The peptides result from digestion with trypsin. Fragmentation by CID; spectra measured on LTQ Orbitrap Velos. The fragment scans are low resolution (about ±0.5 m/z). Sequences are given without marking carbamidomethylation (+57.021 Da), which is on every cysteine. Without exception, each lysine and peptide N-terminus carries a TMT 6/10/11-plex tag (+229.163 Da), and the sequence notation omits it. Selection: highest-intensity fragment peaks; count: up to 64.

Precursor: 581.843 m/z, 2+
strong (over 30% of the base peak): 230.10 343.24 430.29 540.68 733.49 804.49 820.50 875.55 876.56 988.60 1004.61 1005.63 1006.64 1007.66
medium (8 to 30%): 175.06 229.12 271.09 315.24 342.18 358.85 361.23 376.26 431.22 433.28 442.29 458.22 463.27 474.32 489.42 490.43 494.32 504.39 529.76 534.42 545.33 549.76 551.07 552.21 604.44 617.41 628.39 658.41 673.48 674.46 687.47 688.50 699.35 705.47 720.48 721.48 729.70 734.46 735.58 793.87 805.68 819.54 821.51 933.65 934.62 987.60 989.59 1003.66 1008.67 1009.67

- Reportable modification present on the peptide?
  No modification to report.

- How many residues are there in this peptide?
  Peptide length = 8 residues.

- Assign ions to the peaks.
  y1 +R: 175.06
y4 +AAL: 430.29
y6 +NE: 673.48
y7 +F: 820.50
b1 +L: 343.24
b2 +F: 490.43
b3 +N: 604.44
b4 +E: 733.49
b5 +A: 804.49
b6 +A: 875.55
b7 +L: 988.60
a1: 315.24
y4 M+1: 431.22
y6 M+1: 674.46
b4 M+1: 734.46
b5 M+1: 805.68
y7 M+1: 821.51
b6 M+1: 876.56
b7 M+1: 989.59

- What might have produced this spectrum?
  LFNEAALR - confident

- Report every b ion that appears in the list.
  b1, b2, b3, b4, b5, b6 and b7.

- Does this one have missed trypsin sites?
  Zero.

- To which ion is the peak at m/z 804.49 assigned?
  The peak at m/z 804.49 belongs to b5, i.e. the first 5 residues (LFNEA), charge 1+.

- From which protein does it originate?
  Nucleotide-diphospho-sugar transferase domain-containing protein (PECAL_2P13840, A0A8J2SJM8), residues 236 to 243.